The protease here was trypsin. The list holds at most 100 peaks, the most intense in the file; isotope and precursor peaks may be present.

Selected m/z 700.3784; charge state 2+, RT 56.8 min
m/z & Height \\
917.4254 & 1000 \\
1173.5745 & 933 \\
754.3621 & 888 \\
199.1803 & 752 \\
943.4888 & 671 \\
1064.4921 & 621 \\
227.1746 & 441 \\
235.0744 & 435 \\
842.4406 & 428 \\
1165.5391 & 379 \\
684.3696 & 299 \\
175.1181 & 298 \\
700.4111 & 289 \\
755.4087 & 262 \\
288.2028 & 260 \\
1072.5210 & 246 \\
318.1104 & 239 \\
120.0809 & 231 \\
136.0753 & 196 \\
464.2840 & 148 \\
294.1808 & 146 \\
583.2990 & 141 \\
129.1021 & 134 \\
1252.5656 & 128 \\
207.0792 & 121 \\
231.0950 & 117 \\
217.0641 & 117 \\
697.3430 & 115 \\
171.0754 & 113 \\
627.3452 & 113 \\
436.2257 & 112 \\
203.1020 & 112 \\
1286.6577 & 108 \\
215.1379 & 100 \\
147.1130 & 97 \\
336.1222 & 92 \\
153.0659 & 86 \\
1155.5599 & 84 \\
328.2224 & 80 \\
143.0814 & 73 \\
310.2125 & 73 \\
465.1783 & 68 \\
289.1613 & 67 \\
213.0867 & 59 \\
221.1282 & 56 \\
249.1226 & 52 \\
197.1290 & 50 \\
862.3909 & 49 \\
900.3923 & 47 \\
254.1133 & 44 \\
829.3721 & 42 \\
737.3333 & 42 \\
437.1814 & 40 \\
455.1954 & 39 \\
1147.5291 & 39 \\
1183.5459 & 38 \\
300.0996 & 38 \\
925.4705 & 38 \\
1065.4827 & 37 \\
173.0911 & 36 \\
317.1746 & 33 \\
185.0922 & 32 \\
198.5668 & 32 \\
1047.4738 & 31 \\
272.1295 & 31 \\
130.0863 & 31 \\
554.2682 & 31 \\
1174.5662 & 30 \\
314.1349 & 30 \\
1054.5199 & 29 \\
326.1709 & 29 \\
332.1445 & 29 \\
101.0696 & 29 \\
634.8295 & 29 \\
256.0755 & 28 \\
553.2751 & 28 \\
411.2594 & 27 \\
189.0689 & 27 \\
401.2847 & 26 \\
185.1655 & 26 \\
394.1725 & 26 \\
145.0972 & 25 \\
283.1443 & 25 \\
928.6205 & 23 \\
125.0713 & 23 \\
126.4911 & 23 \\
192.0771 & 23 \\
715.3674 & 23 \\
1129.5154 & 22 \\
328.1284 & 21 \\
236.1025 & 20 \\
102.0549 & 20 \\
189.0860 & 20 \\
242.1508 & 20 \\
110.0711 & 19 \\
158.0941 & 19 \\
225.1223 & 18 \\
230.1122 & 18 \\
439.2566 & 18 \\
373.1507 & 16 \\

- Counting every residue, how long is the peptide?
  A total of 13 residues.

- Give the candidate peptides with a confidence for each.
  ILTETSAGYGLFK, 0.99

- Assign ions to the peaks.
  102.0549 [Imm-E], 120.0809 [Imm-F], 129.1021 [y1-H2O], 130.0863 [y1-NH3], 136.0753 [Imm-Y], 147.1130 [y1], 171.0754 [int(TS-H2O)], 189.0860 [int(TS)], 197.1290 [int(LT-H2O)], 199.1803 [a2], 203.1020 [int(TE-CO)], 213.0867 [int(TE-H2O)], 215.1379 [int(LT)], 227.1746 [b2], 231.0950 [int(TE)], 294.1808 [y2], 310.2125 [b3-H2O], 314.1349 [int(TET-H2O)], 328.2224 [b3], 332.1445 [int(TET)], 439.2566 [b4-H2O], 464.2840 [y4], 627.3452 [y5], 634.8295 [y12-H2O²⁺], 684.3696 [y6], 755.4087 [y7], 842.4406 [y8], 925.4705 [y9-H2O], 943.4888 [y9], 1054.5199 [y10-H2O], 1072.5210 [y10], 1155.5599 [y11-H2O], 1173.5745 [y11], 1286.6577 [y12]

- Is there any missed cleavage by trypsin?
  No, none.

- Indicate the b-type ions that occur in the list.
  b2 and b3.

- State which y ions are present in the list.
  y1, y2, y4, y5, y6, y7, y8, y9, y10, y11 and y12.

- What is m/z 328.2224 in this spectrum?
  Identity of m/z 328.2224: b3 - the first 3 residues (ILT), charge 1+.